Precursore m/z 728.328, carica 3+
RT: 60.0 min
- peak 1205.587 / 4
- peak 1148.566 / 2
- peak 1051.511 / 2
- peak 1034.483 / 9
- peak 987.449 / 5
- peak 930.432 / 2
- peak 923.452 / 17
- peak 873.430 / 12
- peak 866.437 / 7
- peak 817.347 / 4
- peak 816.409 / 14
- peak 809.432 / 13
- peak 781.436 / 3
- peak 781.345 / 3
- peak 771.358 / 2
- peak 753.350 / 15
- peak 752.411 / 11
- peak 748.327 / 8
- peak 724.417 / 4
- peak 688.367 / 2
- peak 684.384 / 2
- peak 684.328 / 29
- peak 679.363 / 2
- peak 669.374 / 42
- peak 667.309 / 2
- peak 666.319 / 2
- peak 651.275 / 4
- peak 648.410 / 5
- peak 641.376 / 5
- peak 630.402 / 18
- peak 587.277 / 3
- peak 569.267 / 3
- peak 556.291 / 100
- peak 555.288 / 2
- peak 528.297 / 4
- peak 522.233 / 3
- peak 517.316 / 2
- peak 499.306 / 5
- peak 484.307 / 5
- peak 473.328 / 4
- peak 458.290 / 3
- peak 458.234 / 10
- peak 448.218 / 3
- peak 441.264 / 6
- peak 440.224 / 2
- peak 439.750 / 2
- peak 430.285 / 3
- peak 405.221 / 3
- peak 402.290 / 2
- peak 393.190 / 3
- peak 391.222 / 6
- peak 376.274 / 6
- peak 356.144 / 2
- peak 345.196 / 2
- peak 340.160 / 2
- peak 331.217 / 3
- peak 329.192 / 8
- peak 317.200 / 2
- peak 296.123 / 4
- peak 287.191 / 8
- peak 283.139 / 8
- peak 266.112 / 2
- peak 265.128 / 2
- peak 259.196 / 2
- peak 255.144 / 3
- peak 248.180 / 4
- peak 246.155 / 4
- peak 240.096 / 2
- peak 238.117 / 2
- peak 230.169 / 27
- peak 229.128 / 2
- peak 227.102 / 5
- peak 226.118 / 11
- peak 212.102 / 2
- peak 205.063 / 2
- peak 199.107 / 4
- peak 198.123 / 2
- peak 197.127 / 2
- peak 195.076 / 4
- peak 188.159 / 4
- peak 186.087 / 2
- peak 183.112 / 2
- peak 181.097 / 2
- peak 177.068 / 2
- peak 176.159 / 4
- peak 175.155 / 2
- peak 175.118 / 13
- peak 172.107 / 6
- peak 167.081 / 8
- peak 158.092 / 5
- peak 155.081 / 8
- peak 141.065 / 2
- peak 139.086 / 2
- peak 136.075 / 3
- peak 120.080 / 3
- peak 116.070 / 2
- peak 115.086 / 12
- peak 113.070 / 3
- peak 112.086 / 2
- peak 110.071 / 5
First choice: [+229.1629]-GPGDLM[+15.9949]GPQGLS[+79.9663]PEEM[+15.9949]AR
Confidence: 0.99
Modifications: a TMT 6/10/11-plex tag on the N-terminus, oxidation on M6, phosphorylation on S12 and oxidation on M16
Formula: C84[13C]4H145N23[15N]O34PS2
Calculated monoisotopic mass: 2181.9639 Da
Intensity explained: 57%
Order not fixed by the main ion series: P2-G3, P8-S12
Fragment ions: 175.118 -> y1 | 246.155 -> y2 | 393.190 -> y3 | 522.233 -> y4 | 651.275 -> y5 | 748.327 -> y6 | 287.191 -> b1 | 441.264 -> b3 | 556.291 -> b4 | 669.374 -> b5 | 816.409 -> b6 | 873.430 -> b7 | 158.092 -> y1-NH3 | 229.128 -> y2-NH3 | 329.192 -> y3-CH4SO | 458.234 -> y4-CH4SO | 587.277 -> y5-CH4SO | 684.328 -> y6-CH4SO | 817.347 -> y7-H3PO4 | 930.432 -> y8-H3PO4 | 987.449 -> y9-H3PO4 | 752.411 -> b6-CH4SO | 809.432 -> b7-CH4SO | 259.196 -> a1 | 528.297 -> a4 | 641.376 -> a5 | 283.139 -> int(GPQ) | 340.160 -> int(GPQG) | 356.144 -> int(PEE) | 112.086 -> imm. R-NH3 | 230.169 -> whole tag

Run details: The specimen is from Homo sapiens. Sample details: strain: KKU-100; material: biliary tract cancer cells; extract: IMAC phosphopeptide enrichment. Protease used: trypsin. Spectrometer: Q Exactive.